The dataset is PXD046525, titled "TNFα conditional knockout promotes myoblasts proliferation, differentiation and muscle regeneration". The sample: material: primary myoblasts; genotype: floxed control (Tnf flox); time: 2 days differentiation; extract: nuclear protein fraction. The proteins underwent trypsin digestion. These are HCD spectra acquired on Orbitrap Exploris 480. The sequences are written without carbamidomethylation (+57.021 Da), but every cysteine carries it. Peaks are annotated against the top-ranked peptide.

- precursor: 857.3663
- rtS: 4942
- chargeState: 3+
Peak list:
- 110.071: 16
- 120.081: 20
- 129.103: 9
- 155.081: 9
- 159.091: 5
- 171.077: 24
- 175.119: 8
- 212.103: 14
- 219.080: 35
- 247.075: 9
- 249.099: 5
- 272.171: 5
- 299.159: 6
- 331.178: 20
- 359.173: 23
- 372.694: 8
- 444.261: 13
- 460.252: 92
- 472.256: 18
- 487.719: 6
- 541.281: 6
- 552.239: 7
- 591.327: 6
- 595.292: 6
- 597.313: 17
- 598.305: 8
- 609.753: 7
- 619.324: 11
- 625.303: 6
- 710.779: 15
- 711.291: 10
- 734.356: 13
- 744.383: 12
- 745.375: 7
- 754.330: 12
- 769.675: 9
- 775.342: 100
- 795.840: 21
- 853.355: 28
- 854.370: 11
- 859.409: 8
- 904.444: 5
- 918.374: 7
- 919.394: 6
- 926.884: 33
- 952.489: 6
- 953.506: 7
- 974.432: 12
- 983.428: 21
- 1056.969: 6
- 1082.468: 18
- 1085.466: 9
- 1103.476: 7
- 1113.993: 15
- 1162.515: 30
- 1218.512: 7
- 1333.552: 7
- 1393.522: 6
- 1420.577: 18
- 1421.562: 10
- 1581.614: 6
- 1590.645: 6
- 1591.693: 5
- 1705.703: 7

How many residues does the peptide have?
23 residues in total.

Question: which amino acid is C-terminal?
Arginine, written R.

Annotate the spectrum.
175.119 y1, 460.252 y4, 597.313 y5, 299.159 y5^2+, 744.383 y6, 372.694 y6^2+, 859.409 y7, 974.432 y8, 487.719 y8^2+, 1103.476 y9, 552.239 y9^2+, 1218.512 y10, 609.753 y10^2+, 1333.552 y11, 1420.577 y12, 710.779 y12^2+, 1590.645 y14, 795.840 y14^2+, 1705.703 y15, 853.355 y15^2+, 926.884 y16^2+, 983.428 y17^2+, 1056.969 y18^2+, 1085.466 y19^2+, 1113.993 y20^2+, 1162.515 y21^2+, 775.342 y21^3+, 247.075 b2, 918.374 y16-17^2+, 219.080 a2, 155.081 PG internal, 212.103 PGG internal, 359.173 PGGF internal, 472.256 PGGFL internal, 619.324 PGGFLF internal, 110.071 imm H, 120.081 imm F

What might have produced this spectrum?
DMPGGFLFDGLSDDEDDFHPSTR
ID confidence: 0.99